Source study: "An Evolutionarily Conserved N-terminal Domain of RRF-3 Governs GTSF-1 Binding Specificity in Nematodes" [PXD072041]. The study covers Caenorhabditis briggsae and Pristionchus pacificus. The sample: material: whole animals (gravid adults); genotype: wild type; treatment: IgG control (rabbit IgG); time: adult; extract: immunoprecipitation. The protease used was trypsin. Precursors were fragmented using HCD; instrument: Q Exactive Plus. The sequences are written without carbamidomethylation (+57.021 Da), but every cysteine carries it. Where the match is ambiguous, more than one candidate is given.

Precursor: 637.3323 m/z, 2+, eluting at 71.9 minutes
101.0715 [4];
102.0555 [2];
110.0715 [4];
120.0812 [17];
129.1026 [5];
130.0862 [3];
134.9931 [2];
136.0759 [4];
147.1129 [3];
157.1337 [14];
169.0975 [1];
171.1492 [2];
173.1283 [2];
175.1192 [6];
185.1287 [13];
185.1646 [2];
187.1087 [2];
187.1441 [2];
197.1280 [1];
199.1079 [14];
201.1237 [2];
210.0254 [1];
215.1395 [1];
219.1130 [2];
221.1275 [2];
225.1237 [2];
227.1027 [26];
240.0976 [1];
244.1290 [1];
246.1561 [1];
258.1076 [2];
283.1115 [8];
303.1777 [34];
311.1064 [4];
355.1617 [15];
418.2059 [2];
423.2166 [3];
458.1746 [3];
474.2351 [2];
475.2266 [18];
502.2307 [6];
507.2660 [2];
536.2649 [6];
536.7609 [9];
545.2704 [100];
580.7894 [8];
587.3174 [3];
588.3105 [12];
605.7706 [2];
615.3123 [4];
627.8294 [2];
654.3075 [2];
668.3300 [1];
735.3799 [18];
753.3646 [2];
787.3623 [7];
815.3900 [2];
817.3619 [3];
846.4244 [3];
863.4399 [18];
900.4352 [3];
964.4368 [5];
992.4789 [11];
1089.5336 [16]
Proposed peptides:
- LAPEQFLGDQR, firm, 99%
Modifications: none | Formula: C56H88N16O18 | Precursor error: +3.0 ppm | Intensity explained: 79%
Peak annotations:
175.1192	y1
303.1777	y2
418.2059	y3
475.2266	y4
588.3105	y5
735.3799	y6
863.4399	y7
992.4789	y8
1089.5336	y9
545.2704	y9(2+)
580.7894	y10(2+)
185.1287	b2
423.2166	y7-H2O(2+)
536.2649	y9-H2O(2+)
536.7609	y9-NH3(2+)
157.1337	a2
169.0975	int AP
199.1079	int PE-CO
227.1027	int PE
240.0976	int EQ-H2O
258.1076	int EQ
355.1617	int PEQ
502.2307	int PEQF
615.3123	int PEQFL
101.0715	imm(Q)
102.0555	imm(E)
120.0812	imm(F)